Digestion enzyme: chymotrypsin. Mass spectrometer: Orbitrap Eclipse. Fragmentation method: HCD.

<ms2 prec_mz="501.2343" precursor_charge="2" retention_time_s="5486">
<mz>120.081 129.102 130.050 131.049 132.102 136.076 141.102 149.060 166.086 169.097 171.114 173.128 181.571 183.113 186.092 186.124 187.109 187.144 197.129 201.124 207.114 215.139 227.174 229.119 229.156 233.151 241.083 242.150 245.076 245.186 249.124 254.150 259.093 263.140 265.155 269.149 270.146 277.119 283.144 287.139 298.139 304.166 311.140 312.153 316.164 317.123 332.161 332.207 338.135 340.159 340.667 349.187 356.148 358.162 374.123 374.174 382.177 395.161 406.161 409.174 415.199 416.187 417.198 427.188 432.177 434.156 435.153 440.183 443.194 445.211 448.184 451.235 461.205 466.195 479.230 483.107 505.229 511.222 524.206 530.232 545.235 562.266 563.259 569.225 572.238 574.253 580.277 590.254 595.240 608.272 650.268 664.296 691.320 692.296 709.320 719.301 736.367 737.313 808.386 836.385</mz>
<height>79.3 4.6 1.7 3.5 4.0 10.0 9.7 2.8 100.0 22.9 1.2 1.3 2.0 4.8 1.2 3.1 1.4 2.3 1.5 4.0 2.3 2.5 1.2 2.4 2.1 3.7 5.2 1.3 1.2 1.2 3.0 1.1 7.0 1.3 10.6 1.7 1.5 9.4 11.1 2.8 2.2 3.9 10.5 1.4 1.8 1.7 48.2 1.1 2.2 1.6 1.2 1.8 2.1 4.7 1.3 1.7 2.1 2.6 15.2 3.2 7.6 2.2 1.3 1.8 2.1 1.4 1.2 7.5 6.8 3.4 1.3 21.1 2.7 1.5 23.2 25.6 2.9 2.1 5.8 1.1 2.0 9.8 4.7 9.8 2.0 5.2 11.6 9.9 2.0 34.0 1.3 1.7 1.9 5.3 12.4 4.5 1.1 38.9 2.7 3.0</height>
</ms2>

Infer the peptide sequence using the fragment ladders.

The neutral mass calculated from the precursor m/z 501.2343 and charge 2+ is 1000.454 Da.

The b series is read from the N-terminus and starts from a proton (1.007):
b2 169.097: +168.090 = maybe A + P; order not shown
b3 332.161: +163.064 = Y
b4 479.230: +147.069 = F
b5 608.272: +129.042 = E
b6 737.313: +129.041 = E
b7 836.385: +99.072 = V
Taking water and the last b ion from MH+ leaves 147.07 = F

From these steps alone: <gap 168.090>YFEEVF.

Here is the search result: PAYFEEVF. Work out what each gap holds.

168.090: PA, 168.090 by calculation
The whole peptide comes to 1000.454 Da, against 1000.454 measured.

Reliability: confident
Fragment matches: 166.09 = y1, 120.08 = Imm-F, 332.16 = b3, 737.31 = b6, 608.27 = b5, 479.23 = b4, 169.10 = b2, 451.24 = a4, 406.16 = int(FEE), 709.32 = a6, 580.28 = a5, 283.14 = int(YF-CO), 265.16 = y2, 311.14 = int(YF), 136.08 = Imm-Y, 569.23 = int(YFEE), 141.10 = a2, 277.12 = int(FE), 440.18 = int(YFE), 259.09 = int(EE), 241.08 = int(EE-H2O), 358.16 = int(EEV), 719.30 = b6-H2O, 201.12 = int(EV-CO), 304.17 = a3, 836.39 = b7, 249.12 = int(FE-CO), 505.23 = y4-H2O, 808.39 = a7, 229.12 = int(EV), 382.18 = int(AYF), 511.22 = int(AYFE)